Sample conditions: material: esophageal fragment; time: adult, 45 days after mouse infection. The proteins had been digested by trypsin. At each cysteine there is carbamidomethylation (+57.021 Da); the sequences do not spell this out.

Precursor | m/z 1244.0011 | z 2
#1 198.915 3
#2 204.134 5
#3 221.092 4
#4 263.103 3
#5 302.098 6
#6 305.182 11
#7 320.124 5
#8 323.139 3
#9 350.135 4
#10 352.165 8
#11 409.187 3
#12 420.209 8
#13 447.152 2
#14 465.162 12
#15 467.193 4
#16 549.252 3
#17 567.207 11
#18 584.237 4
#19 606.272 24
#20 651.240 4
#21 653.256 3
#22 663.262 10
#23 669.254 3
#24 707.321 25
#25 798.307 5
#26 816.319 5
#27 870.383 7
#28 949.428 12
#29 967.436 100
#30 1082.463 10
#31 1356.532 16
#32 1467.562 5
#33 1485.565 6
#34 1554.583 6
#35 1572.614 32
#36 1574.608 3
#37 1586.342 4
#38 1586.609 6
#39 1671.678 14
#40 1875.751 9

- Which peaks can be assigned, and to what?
  - 204.134: y2+
- 305.182: y3+
- 420.209: y4+
- 549.252: y5+
- 606.272: y6+
- 707.321: y7+
- 870.383: y8+
- 967.436: y9+
- 1082.463: y10+
- 1356.532: y12+
- 1572.614: y14+
- 1671.678: y15+
- 221.092: b2+
- 350.135: b3+
- 465.162: b4+
- 669.254: b6+
- 816.319: b7+
- 949.428: y9-H2O+
- 1467.562: y13-H2O+
- 447.152: b4-H2O+
- 651.240: b6-H2O+
- 798.307: b7-H2O+
- 263.103: int. DF
- 302.098: int. GED
- 320.124: int. DFG
- 352.165: int. FGF
- 467.193: int. DFGF
- 663.262: int. PYTGED

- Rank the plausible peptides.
  YGEDFGFVSENCDPYTGEDTGK [0.99]

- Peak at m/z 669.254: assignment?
  The annotation at m/z 669.254 is b6+, which stands for the first 6 residues (YGEDFG), charge 1+.

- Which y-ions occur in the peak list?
  y2, y3, y4, y5, y6, y7, y8, y9, y10, y12, y14 and y15.